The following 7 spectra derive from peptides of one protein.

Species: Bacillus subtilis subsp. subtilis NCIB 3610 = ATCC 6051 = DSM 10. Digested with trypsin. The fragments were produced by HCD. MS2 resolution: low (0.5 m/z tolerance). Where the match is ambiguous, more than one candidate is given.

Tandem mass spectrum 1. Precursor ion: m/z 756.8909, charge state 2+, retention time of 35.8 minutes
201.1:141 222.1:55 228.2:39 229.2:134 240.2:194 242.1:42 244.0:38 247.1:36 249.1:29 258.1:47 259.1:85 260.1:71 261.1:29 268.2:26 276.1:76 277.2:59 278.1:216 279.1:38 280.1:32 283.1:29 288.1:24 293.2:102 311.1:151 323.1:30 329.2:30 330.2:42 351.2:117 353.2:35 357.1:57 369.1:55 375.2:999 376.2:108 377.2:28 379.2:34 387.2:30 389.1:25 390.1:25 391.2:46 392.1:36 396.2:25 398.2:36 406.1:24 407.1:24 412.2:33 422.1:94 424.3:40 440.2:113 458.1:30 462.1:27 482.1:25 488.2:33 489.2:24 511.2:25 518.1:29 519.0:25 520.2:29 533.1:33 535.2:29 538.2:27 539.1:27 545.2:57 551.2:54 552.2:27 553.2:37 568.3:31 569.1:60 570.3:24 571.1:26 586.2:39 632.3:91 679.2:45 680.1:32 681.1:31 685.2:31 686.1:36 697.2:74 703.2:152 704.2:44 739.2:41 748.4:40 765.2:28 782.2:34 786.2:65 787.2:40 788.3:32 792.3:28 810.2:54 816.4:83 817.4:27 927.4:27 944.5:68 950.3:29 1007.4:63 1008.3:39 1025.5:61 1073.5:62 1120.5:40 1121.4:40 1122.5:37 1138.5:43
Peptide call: [-17.0265]-QKAEEQIASGIPMK
Confidence: almost certain
Assignments: b2-H2O at 222.1; b2 at 240.2; y2 at 278.1; a3 at 283.1; b3-H2O at 293.2; b3 at 311.1; y3-H2O at 357.1; y3 at 375.2; y3 iso1 at 376.2; a4 at 412.2; b4-H2O at 422.1; b4 at 440.2; y4 at 488.2; y5 at 545.2; b5-H2O at 551.2; b5 at 569.1; b5 iso1 at 570.3; y6 at 632.3; b6-H2O at 679.2; b6 at 697.2; y7 at 703.2; y7 iso1 at 704.2; y8 at 816.4; y8 iso1 at 817.4; y9 at 944.5; b10 at 1025.5; y10 at 1073.5; b11 at 1138.5

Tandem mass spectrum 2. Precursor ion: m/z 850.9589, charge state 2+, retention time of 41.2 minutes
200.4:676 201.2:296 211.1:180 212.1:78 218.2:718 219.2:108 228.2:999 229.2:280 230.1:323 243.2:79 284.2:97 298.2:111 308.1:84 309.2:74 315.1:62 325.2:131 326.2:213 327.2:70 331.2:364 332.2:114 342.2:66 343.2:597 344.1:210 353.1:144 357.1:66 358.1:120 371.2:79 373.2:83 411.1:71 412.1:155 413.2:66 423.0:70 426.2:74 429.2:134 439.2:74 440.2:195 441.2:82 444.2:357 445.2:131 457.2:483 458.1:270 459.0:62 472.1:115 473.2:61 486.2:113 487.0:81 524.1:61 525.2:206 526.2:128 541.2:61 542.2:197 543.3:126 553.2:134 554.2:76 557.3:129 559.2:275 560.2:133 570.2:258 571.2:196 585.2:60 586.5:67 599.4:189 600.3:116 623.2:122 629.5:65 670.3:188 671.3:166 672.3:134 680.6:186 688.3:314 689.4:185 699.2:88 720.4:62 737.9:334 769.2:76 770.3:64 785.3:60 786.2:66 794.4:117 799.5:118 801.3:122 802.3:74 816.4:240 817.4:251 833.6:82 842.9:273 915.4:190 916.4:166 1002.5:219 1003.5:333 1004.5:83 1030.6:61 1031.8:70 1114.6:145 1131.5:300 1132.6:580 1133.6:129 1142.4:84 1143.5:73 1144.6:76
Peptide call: NLDNIESVKEDILAK
Confidence: almost certain
Assignments: b2-NH3 at 211.1; y2 at 218.2; b2 at 228.2; a3 at 315.1; b3-H2O at 325.2; y3 at 331.2; b3 at 343.2; y4-H2O at 426.2; a4 at 429.2; b4-H2O at 439.2; y4 at 444.2; y4 iso1 at 445.2; b4 at 457.2; y5-H2O at 541.2; a5 or y5-NH3 at 542.2; b5-NH3 at 553.2; y5 at 559.2; y5 iso1 at 560.2; b5 at 570.2; y6-H2O at 670.3; y6 at 688.3; y6 iso1 at 689.4; b6 at 699.2; b7-NH3 at 769.2; b7 at 786.2; y7 at 816.4; y8 at 915.4; y9 at 1002.5; y10 at 1131.5; b10 at 1142.4; b10 iso1 at 1143.5

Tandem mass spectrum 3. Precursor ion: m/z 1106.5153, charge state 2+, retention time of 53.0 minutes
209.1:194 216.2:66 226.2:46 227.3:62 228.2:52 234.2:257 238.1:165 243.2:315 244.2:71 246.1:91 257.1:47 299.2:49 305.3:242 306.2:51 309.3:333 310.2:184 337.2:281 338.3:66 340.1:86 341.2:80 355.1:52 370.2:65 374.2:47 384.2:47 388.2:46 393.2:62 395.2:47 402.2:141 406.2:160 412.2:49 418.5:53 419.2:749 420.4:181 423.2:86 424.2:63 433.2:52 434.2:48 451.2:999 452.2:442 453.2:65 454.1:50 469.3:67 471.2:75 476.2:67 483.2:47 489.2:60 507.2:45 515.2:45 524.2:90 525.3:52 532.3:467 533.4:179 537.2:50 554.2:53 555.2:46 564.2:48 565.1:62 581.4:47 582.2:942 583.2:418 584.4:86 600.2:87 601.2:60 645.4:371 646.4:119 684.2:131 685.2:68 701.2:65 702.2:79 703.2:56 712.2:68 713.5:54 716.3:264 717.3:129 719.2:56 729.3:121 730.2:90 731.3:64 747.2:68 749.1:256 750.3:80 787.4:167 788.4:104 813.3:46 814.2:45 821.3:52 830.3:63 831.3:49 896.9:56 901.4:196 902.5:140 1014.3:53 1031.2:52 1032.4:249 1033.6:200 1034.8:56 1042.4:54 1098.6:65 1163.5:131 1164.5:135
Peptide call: EPGANMFTNSMMNAALINASK
Confidence: almost certain
Assignments: b2-H2O at 209.1; b2 at 227.3; y2 at 234.2; y3 at 305.3; b4-H2O at 337.2; b4 at 355.1; y4-NH3 at 402.2; y4 at 419.2; y4 iso1 at 420.4; b5-H2O at 451.2; b5 at 469.3; y5 at 532.3; y5 iso1 at 533.4; b6-H2O or y11 2+ at 582.2; b6 at 600.2; y6 at 645.4; y6 iso1 at 646.4; y7 at 716.3; y7 iso1 at 717.3; a7 at 719.2; b7-H2O at 729.3; b7 at 747.2; y8 at 787.4; y8 iso1 at 788.4; b8-H2O at 830.3; y9 at 901.4; y9 iso1 at 902.5; y10 at 1032.4; y10 iso1 at 1033.6; y11 at 1163.5

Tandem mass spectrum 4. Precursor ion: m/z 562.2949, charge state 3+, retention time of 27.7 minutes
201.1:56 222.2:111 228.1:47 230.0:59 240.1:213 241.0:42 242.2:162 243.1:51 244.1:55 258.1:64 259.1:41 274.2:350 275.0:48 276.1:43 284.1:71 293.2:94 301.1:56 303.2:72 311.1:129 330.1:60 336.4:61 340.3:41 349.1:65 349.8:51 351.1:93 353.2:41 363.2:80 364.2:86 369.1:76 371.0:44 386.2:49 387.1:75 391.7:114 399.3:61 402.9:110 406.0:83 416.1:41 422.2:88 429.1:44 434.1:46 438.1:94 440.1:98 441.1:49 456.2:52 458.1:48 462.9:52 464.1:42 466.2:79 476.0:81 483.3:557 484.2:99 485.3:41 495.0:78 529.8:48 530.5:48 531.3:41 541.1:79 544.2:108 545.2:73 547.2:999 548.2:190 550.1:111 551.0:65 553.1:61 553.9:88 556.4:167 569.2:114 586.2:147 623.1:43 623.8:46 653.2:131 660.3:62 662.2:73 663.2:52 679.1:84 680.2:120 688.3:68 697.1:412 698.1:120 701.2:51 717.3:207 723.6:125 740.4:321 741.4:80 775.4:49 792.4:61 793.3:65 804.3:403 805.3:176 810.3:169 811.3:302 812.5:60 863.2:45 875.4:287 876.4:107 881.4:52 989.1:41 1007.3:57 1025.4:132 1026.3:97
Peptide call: [-17.0265]-QKAEEQIASGIPM[+15.9949]KR
Confidence: almost certain
Assignments: b2 at 240.1; y4 2+ at 274.2; y2 at 303.2; b3 at 311.1; y7 2+ at 402.9; b7 2+ at 406.0; b4-H2O at 422.2; y8 2+ at 438.1; b4 at 440.1; y4 at 547.2; y4 iso1 at 548.2; precursor-H2O 3+ at 556.4; b5 at 569.2; y5 at 660.3; b6 at 697.1; b6 iso1 at 698.1; y6 at 717.3; y13 2+ at 723.6; y7 at 804.3; y7 iso1 at 805.3; b7 at 810.3; y8 at 875.4; y8 iso1 at 876.4; b8 at 881.4; b10 at 1025.4; b10 iso1 at 1026.3

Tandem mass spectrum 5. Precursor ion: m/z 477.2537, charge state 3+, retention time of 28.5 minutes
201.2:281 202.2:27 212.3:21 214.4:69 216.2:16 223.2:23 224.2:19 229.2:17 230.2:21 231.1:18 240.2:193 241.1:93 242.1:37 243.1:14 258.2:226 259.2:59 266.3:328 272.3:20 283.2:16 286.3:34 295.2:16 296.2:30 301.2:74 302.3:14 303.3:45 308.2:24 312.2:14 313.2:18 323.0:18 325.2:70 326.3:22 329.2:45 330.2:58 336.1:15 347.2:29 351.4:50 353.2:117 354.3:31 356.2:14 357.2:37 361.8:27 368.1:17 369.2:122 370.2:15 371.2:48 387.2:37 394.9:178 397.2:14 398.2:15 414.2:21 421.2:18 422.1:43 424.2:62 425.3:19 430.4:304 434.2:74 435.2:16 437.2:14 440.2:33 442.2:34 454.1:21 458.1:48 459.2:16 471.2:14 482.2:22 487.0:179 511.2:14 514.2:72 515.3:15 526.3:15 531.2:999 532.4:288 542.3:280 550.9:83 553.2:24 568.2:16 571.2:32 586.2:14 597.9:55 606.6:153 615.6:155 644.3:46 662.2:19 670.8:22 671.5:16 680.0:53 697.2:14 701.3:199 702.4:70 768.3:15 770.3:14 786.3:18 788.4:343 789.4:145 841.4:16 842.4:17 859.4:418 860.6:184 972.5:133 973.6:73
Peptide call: AEEQIASGIPMKR
Confidence: almost certain
Assignments: b2 at 201.2; y4 2+ at 266.3; y2 at 303.3; b3 at 330.2; y7 2+ at 394.9; y8 2+ at 430.4; y3 at 434.2; y3 iso1 at 435.2; b4-H2O at 440.2; b4 at 458.1; b4 iso1 at 459.2; y9 2+ at 487.0; y4-NH3 at 514.2; y4-NH3 iso1 at 515.3; y4 at 531.2; y4 iso1 at 532.4; y10 2+ at 550.9; b5-H2O at 553.2; b5 at 571.2; y11 2+ at 615.6; y5 at 644.3; y6 at 701.3; y6 iso1 at 702.4; y7 at 788.4; y7 iso1 at 789.4; y8 at 859.4; y8 iso1 at 860.6; y9 at 972.5; y9 iso1 at 973.6

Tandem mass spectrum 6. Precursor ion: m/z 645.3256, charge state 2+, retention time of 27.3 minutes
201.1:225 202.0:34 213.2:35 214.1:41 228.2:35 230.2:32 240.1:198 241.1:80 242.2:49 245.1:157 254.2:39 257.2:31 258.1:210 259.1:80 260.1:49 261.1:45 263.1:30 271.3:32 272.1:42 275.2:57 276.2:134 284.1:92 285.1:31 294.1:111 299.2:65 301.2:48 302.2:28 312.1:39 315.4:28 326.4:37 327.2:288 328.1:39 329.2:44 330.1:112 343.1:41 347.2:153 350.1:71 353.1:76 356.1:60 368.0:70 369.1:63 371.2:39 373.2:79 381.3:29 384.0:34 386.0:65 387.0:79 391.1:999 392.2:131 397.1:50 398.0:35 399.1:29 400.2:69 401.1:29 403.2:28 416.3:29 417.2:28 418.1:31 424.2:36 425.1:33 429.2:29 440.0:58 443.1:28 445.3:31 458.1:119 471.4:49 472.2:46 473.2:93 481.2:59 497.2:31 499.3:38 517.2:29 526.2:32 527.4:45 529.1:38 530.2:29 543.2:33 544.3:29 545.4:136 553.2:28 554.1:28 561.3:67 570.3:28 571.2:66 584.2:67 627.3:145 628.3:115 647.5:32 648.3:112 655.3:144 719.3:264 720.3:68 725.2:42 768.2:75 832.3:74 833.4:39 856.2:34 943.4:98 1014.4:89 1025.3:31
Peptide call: AEEQIASGIPM[+15.9949]K
Confidence: almost certain
Assignments: b2 at 201.1; y2-H2O at 276.2; y2 at 294.1; b3-H2O at 312.1; b3 at 330.1; y3 at 391.1; y3 iso1 at 392.2; b4 at 458.1; y10 2+ at 545.4; b5-H2O at 553.2; y5 at 561.3; b5 at 571.2; y6 at 648.3; y7 at 719.3; y7 iso1 at 720.3; y9-NH3 at 943.4

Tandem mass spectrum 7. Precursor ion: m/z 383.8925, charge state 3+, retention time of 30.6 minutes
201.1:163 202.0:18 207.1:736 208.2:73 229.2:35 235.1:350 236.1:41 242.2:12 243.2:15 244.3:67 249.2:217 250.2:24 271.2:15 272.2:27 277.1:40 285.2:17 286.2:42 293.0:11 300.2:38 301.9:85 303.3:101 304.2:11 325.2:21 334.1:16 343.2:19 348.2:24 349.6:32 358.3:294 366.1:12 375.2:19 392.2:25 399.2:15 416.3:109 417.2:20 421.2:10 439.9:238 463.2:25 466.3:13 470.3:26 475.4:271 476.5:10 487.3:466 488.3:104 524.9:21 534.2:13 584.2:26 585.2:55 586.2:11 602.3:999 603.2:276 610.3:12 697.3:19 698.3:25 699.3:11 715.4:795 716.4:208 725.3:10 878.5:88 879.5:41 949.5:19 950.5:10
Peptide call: TVAYIDAIKR
Confidence: almost certain
Assignments: b2 at 201.1; b3 at 272.2; y2-NH3 at 286.2; y5 2+ at 301.9; y2 at 303.3; y6 2+ at 358.3; y3 at 416.3; y3 iso1 at 417.2; y7 2+ at 439.9; y4-NH3 at 470.3; y8 2+ at 475.4; y4 at 487.3; y9 2+ at 524.9; y5 at 602.3; y5 iso1 at 603.2; y6 at 715.4; y6 iso1 at 716.4; y7 at 878.5; y7 iso1 at 879.5

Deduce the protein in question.
NADPH-dependent reductase BacG (bacG, P39644).

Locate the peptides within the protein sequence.
NLDNIESVKEDILAK (36-50), TVAYIDAIKR (114-123), EPGANMFTNSMMNAALINASK (146-166), QKAEEQIASGIPMK (208-221), QKAEEQIASGIPMKR (208-222), AEEQIASGIPMK (210-221), AEEQIASGIPMKR (210-222).

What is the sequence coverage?
24% coverage, from 61 of 259 residues.